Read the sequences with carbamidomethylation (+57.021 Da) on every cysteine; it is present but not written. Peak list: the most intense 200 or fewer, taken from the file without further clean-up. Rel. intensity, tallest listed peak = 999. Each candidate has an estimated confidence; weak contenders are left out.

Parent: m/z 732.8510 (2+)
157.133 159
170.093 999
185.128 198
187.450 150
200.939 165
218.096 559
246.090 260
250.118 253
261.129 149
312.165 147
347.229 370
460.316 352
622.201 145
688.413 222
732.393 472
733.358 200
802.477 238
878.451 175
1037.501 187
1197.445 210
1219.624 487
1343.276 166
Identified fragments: {"347.229": "y3 +SLK", "460.316": "y4 +I", "688.413": "y6 +DI", "802.477": "y7 +N", "1219.624": "y11", "246.090": "b2 +NM", "218.096": "a2"}
Assignment: NMSSNENDIISLK
Conf.: fairly confident
Mods: none
Formula: C59H101N17O24S
Monoisotopic mass: 1463.6926 Da
Backbone bonds with an ion: 5 of 12
Precursor neutral mass: 1463.687 Da
Residues the ladder does not order: N1-M2, S3-E6, D8-I9, S11-K13

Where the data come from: The sample: organism: Plasmodium falciparum. Peptides were produced with trypsin as the protease. Dissociation method: HCD.